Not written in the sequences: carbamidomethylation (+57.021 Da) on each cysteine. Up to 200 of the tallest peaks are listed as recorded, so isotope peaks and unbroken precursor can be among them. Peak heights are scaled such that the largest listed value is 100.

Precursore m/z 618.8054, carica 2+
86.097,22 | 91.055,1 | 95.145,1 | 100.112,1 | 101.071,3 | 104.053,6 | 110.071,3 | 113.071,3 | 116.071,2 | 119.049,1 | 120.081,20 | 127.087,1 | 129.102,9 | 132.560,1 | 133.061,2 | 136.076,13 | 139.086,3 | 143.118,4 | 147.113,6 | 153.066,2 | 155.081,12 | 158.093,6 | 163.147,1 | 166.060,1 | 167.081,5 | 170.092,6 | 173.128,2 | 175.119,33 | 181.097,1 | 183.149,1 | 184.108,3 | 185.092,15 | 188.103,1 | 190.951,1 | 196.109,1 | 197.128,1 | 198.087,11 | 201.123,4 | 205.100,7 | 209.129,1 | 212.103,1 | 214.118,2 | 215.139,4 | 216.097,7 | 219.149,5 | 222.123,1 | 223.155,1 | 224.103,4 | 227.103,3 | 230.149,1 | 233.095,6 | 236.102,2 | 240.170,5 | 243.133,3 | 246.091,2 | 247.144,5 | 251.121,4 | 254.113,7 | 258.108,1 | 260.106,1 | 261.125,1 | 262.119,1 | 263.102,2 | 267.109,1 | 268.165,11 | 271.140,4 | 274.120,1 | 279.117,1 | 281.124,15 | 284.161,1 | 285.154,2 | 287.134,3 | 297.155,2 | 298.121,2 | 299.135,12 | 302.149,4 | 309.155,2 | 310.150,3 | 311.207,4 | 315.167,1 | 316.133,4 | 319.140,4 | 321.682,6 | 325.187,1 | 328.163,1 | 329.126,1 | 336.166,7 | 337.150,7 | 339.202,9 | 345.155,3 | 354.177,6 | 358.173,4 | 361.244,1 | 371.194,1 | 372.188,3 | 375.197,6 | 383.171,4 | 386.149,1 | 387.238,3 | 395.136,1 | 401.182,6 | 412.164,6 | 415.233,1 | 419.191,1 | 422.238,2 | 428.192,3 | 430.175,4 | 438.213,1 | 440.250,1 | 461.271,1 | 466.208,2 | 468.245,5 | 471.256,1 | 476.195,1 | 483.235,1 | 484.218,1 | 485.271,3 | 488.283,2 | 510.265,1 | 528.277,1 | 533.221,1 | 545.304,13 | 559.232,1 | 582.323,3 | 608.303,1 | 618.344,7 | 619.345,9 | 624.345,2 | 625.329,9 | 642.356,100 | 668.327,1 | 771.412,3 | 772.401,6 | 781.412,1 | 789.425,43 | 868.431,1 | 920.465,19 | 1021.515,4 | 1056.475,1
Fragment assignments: 175.119 [y1], 375.197 [y3], 488.283 [y4], 545.304 [y5], 642.356 [y6], 321.682 [y6²⁺], 789.425 [y7], 920.465 [y8], 1021.515 [y9], 216.097 [b3], 158.093 [y1-NH3], 287.134 [y2-NH3], 358.173 [y3-NH3], 471.256 [y4-NH3], 528.277 [y5-NH3], 624.345 [y6-H2O], 625.329 [y6-NH3], 771.412 [y7-H2O], 772.401 [y7-NH3], 198.087 [b3-H2O], 299.135 [b4-H2O], 430.175 [b5-H2O], 188.103 [a3], 127.087 [int(PG-CO)], 155.081 [int(PG)], 205.100 [int(TM-CO)], 233.095 [int(TM)], 251.121 [int(MF-CO)], 268.165 [int(PGI)], 279.117 [int(MF)], 302.149 [int(FPG)], 339.202 [int(PGIA)], 371.194 [int(GIAE)], 415.233 [int(FPGI)], 468.245 [int(PGIAE)], 86.097 [imm. L/I], 104.053 [imm. M], 120.081 [imm. F]
Potential peptides:
1. GGTTMFPGIAER (0.99)
Chemical formula: C53H85N15O17S; Mass error: -0.5 ppm; Cleavages seen: 8 of 11; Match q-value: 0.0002; Protein match: Actin (ACT1, P60010); Position in protein: 301-312; Organism: Saccharomyces cerevisiae; Peptide ends: one end was not made by the enzyme

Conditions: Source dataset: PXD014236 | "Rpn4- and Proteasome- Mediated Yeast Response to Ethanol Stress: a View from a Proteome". Organism: Saccharomyces cerevisiae. Proteolytic enzyme: trypsin. MS used: Q Exactive HF.